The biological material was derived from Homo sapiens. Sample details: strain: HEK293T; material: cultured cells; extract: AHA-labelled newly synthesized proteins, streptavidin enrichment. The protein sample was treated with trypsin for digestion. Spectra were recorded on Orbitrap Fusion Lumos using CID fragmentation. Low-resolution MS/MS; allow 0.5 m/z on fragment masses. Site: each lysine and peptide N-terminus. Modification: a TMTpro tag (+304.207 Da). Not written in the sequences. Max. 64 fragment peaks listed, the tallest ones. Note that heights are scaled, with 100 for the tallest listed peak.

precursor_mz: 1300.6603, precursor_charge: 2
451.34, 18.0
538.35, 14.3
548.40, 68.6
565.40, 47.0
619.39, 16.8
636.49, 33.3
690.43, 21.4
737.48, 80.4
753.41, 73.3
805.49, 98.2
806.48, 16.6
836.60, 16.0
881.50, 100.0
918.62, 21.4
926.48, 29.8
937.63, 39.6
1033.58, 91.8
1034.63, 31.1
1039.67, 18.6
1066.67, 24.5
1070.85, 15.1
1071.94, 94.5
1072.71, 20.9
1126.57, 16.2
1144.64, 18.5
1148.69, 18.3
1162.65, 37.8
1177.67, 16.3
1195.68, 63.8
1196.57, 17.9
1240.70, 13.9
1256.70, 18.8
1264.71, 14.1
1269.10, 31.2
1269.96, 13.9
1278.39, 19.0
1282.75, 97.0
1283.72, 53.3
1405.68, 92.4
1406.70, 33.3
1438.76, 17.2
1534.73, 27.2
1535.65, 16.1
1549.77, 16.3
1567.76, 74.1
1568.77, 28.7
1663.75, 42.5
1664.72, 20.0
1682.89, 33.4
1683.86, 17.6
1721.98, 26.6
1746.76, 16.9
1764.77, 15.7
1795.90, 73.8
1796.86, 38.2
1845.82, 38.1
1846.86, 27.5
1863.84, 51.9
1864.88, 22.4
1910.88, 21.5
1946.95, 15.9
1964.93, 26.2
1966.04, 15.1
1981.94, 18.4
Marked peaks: {"451.34": "y1", "548.40": "y3-NH3", "565.40": "y3", "619.39": "b4", "636.49": "y4", "690.43": "b5", "737.48": "y5", "805.49": "b6", "806.48": "b6 isotope", "836.60": "y6", "918.62": "b7", "937.63": "y7", "1033.58": "b8", "1034.63": "b8 isotope", "1066.67": "y8", "1144.64": "b9-H2O", "1162.65": "b9", "1177.67": "y9-H2O", "1195.68": "y9", "1196.57": "y9 isotope", "1405.68": "b11", "1406.70": "b11 isotope", "1438.76": "y11", "1534.73": "b12", "1535.65": "b12 isotope", "1549.77": "y12-H2O", "1567.76": "y12", "1568.77": "y12 isotope", "1663.75": "b13", "1664.72": "b13 isotope", "1682.89": "y13", "1683.86": "y13 isotope", "1746.76": "b14-H2O", "1764.77": "b14", "1795.90": "y14", "1796.86": "y14 isotope", "1863.84": "b15", "1864.88": "b15 isotope", "1910.88": "y15", "1946.95": "b16-H2O", "1964.93": "b16", "1966.04": "b16 isotope", "1981.94": "y16"}
Potential peptides:
* GGTVADLDEQDEETVTAGGK: almost certain, 99%
Error: -1.9 ppm
Matched intensity: 67%
Source protein: SWI/SNF complex subunit SMARCC1 (SMARCC1, Q92922)
Organism: Homo sapiens
Order not shown by the fragments: G1-V4, Q10-D11